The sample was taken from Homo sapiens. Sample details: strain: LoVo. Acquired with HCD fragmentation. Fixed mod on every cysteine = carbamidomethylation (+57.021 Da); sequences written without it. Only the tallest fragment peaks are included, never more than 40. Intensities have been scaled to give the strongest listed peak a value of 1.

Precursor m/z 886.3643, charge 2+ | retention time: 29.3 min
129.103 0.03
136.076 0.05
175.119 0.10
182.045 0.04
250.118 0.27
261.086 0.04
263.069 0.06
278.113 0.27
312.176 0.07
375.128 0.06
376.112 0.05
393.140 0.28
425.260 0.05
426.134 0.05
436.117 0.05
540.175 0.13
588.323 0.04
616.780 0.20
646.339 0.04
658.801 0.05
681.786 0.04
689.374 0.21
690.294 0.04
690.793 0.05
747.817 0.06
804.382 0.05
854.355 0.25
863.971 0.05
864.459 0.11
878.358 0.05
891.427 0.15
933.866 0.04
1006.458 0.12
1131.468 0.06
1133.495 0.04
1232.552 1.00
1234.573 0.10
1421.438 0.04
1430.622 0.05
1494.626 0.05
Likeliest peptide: NYDM[Oxidation]PEDSDTYLHR
Confidence in the match: 99%
Not ruled out: n/a
Mods: oxidation on M4
Theoretical neutral mass: 1770.7155 Da
Share of listed intensity explained: 78%
Backbone bonds with an ion: 10 of 13
Stretches of unproven order: N1-Y2, P5-E6, S8-D9
Ions assigned: 175.119 (y_1+), 312.176 (y_2+), 425.260 (y_3+), 588.323 (y_4+), 689.374 (y_5+), 891.427 (y_7+), 1006.458 (y_8+), 1232.552 (y_10+), 616.780 (y_10++), 690.294 (y_11++), 1494.626 (y_12+), 747.817 (y_12++), 278.113 (b_2+), 393.140 (b_3+), 540.175 (b_4+), 681.786 (y_11-NH3++), 1430.622 (y_12-CH4SO+), 261.086 (b_2-NH3+), 375.128 (b_3-H2O+), 376.112 (b_3-NH3+), 250.118 (a_2+), 263.069 (internal-DM[Oxidation]), 426.134 (internal-YDM[Oxidation]), 136.076 (imm. Y), 690.793 (y_11++ iso1)